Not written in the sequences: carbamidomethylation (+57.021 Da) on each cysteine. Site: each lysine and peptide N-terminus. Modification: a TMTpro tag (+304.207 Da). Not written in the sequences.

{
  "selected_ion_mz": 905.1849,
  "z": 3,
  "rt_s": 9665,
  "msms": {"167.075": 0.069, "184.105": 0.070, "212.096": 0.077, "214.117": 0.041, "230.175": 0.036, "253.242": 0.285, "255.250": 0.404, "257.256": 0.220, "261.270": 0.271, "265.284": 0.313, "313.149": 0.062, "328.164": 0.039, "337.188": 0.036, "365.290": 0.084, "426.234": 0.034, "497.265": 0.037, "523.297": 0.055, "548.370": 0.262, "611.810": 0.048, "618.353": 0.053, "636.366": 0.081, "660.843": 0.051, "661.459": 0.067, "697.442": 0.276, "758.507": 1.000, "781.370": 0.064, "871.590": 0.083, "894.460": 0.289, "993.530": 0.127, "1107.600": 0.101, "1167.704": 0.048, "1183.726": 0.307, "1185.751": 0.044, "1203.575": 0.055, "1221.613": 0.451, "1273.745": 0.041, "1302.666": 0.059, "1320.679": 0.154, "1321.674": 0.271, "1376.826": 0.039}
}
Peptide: MEDTLVNNVPLPNTLPLPK
Confidence: confident
Close rivals: nothing close
Modifications: only the fixed ones
Molecular formula: C110[13C]14H207N25[15N]4O35S
Calculated monoisotopic mass: 2712.5381 Da
Precursor error: -1.9 ppm
Intensity explained: 55%
Cleavages seen: 10 of 18
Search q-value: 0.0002
From protein: Protein PRRC2C isoform X2 (Prrc2c, A0A9J7JSD1)
Protein positions: 2178-2196
Protein's organism: Cricetulus griseus
Stretches of unproven order: M1-T4, P10-L11, P12-T14, P18-K19
Matched peaks: 214.117 = int(VN), 313.149 = int(PNT), 328.164 = int(VNN), 426.234 = int(LPNT), 548.370 = y2, 661.459 = y3, 697.442 = y10²⁺, 758.507 = y4, 781.370 = b4, 871.590 = y5, 894.460 = b5, 993.530 = b6, 1183.726 = y8, 1221.613 = b8, 1302.666 = b9-H2O, 1320.679 = b9, 1376.826 = y10-NH3

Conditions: Source organism: Cricetulus griseus. Proteolytic enzyme: trypsin. Instrument for these spectra: timsTOF Pro.